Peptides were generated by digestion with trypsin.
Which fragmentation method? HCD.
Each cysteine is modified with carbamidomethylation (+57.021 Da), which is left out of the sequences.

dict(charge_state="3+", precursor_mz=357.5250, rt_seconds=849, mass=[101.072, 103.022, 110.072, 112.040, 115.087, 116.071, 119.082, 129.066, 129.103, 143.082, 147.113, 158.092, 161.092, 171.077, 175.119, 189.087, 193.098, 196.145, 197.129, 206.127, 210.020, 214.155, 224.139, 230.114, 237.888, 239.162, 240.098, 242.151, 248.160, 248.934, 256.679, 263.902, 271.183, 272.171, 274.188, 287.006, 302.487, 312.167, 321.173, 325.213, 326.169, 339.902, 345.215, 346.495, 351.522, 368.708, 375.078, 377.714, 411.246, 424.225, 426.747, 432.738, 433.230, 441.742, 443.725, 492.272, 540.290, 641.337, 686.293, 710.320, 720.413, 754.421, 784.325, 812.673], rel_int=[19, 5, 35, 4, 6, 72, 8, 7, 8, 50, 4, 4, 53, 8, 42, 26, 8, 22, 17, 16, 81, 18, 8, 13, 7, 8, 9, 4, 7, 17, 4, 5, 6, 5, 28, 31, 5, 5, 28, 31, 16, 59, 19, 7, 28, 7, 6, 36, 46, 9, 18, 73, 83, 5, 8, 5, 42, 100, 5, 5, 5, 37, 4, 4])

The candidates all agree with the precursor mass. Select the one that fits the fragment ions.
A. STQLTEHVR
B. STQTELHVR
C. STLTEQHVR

A: STQLTEHVR. Matched b and y ions per candidate: 12 for A, 9 for B and 7 for C.

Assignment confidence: confident, 99%
Labelled peaks:
101.072: Q immonium
110.072: H immonium
158.092: y1-NH3
161.092: a2
171.077: b2-H2O
175.119: y1
189.087: b2
206.127: y3++
214.155: int QL-CO
230.114: int TQ
242.151: int QL
274.188: y2
312.167: y5-H2O++
321.173: y5++
351.522: prec-H2O+++
368.708: y6-H2O++
377.714: y6++
411.246: y3
432.738: y7-H2O++
433.230: y7-NH3++
441.742: y7++
492.272: y8++
540.290: y4
641.337: y5
754.421: y6